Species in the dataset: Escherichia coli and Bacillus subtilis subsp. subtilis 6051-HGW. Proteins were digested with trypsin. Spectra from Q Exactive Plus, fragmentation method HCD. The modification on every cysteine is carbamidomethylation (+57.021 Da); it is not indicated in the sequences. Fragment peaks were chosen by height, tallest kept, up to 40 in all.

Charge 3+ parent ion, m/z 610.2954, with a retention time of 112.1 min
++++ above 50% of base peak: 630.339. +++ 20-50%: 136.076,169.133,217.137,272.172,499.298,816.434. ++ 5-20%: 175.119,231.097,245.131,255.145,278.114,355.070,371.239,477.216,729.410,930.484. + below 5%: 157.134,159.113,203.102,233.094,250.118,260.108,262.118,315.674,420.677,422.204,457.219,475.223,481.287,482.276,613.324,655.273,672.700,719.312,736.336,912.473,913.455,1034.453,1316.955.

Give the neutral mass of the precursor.
Mass (neutral) 1827.864 Da, computed as (m/z − 1.00728) × 3.

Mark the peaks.
y5: 630.339
a2: 217.137
y2: 272.172
y4: 499.298
imm Y: 136.076
y7: 816.434
y6: 729.410
y3: 371.239
y2-NH3: 255.145
y8: 930.484
b2: 245.131
y1: 175.119
internal-TE: 231.097
internal-NY: 278.114
y8-NH3: 913.455
internal-FN: 262.118
b6: 736.336
internal-MT: 233.094
internal-MQ: 260.108
b6-NH3: 719.312
y4-H2O: 481.287
y8-H2O: 912.473
y5 2+: 315.674
b4: 475.223
internal-NY-CO: 250.118
internal-TE-CO: 203.102
y4-NH3: 482.276

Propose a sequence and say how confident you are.
LMTEFNYNSVMQVPR (0.99)

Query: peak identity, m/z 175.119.
The peak at m/z 175.119 comes from y1, that is, the last residue (R), charge 1+.